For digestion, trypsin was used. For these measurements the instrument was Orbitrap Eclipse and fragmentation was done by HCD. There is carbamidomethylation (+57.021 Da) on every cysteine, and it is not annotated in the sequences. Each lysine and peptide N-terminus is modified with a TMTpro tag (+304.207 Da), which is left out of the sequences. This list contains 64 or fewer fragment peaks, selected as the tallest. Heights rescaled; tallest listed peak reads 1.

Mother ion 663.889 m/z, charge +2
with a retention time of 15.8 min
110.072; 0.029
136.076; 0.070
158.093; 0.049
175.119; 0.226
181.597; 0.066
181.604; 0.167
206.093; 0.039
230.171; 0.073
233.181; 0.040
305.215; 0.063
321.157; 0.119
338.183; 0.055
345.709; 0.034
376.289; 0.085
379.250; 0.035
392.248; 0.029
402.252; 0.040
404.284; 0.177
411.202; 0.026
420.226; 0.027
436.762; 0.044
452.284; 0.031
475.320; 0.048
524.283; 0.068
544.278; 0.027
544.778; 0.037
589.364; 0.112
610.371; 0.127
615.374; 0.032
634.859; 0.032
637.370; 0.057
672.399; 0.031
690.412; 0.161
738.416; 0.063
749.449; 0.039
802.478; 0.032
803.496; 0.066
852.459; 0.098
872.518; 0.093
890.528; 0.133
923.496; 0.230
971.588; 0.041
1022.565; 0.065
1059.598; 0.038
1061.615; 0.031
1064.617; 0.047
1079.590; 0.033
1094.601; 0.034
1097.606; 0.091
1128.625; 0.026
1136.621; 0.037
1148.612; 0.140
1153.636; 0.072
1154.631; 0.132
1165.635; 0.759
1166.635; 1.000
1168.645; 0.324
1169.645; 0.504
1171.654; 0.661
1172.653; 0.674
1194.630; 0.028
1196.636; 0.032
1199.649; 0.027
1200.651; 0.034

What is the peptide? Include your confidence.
{"VANTLSVYR": "confident"}

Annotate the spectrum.
| m/z | ion |
|---|---|
| 923.50 | y8 |
| 175.12 | y1 |
| 404.28 | b1 |
| 690.41 | b4 |
| 890.53 | b6 |
| 321.16 | y2-NH3 |
| 589.36 | b3 |
| 852.46 | y7 |
| 872.52 | b6-H2O |
| 376.29 | a1 |
| 136.08 | imm. Y |
| 524.28 | y4 |
| 803.50 | b5 |
| 738.42 | y6 |
| 305.22 | whole tag |
| 637.37 | y5 |
| 338.18 | y2 |
| 158.09 | y1-NH3 |
| 475.32 | b2 |
| 971.59 | b7-H2O |
| 672.40 | b4-H2O |
| 420.23 | y3-NH3 |

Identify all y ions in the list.
y1, y2, y4, y5, y6, y7 and y8.

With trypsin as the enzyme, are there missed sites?
Missed sites: 0.

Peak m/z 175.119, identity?
Assignment for m/z 175.119: y1, i.e. the last residue (R), charge 1+.

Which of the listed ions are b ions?
b1, b2, b3, b4, b5 and b6.